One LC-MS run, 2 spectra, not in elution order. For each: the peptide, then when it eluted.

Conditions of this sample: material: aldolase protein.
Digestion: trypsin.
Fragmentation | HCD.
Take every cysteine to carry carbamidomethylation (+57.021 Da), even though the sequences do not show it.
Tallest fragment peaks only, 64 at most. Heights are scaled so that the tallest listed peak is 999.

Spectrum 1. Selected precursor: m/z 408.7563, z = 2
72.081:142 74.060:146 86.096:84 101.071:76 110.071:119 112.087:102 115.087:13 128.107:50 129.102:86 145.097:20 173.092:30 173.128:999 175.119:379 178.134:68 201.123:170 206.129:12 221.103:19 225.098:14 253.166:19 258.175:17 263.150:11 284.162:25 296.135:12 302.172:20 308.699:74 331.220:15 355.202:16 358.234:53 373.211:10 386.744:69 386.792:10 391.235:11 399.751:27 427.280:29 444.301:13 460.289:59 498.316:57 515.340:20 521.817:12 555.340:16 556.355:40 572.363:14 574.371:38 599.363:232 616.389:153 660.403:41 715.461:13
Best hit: TVTALRR
Probability correct: 99%
Lower-ranked matches: none close
Fragment ions: 72.081 [immonium V] | 74.060 [a1] | 86.096 [immonium L/I] | 112.087 [immonium R-NH3] | 145.097 [internal TA-CO] | 173.092 [internal TA] | 173.128 [a2] | 175.119 [y1] | 201.123 [b2] | 258.175 [y4++] | 284.162 [b3-H2O] | 302.172 [b3] | 308.699 [y5++] | 331.220 [y2] | 355.202 [b4-H2O] | 358.234 [y6++] | 373.211 [b4] | 399.751 [parent-H2O++] | 427.280 [y3-NH3] | 444.301 [y3] | 498.316 [y4-NH3] | 515.340 [y4] | 599.363 [y5-NH3] | 616.389 [y5] | 715.461 [y6]
Elution time: 35.2 minutes

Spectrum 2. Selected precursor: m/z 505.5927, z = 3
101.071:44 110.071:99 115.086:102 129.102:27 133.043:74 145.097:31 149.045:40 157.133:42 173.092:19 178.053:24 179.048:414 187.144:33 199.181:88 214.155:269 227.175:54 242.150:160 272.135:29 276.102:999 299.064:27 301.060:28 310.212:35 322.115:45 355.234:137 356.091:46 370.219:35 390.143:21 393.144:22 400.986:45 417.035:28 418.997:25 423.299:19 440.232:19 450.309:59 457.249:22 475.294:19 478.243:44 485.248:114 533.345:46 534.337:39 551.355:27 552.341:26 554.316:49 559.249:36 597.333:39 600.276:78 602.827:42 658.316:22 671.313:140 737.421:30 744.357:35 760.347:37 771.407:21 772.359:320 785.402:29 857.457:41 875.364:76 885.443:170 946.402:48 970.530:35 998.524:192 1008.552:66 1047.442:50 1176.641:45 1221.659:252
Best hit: QLLLTADDRVNPC
Probability correct: 99%
Lower-ranked matches: none close
Fragment ions: 101.071 [a1] | 133.043 [immonium C(cam)] | 145.097 [internal TA-CO] | 173.092 [internal TA] | 179.048 [y1] | 199.181 [internal LL-CO] | 214.155 [a2] | 227.175 [internal LL] | 242.150 [b2] | 272.135 [internal DR] | 276.102 [y2] | 355.234 [b3] | 370.219 [internal RVN] | 390.143 [y3] | 450.309 [b4-H2O] | 485.248 [internal DRVN] | 551.355 [b5-H2O] | 552.341 [b5-NH3] | 554.316 [b10-H2O++] | 737.421 [b7-H2O] | 760.347 [y6] | 875.364 [y7] | 946.402 [y8] | 1008.552 [b9-H2O] | 1047.442 [y9] | 1221.659 [b11-H2O]
Elution time: 37.5 minutes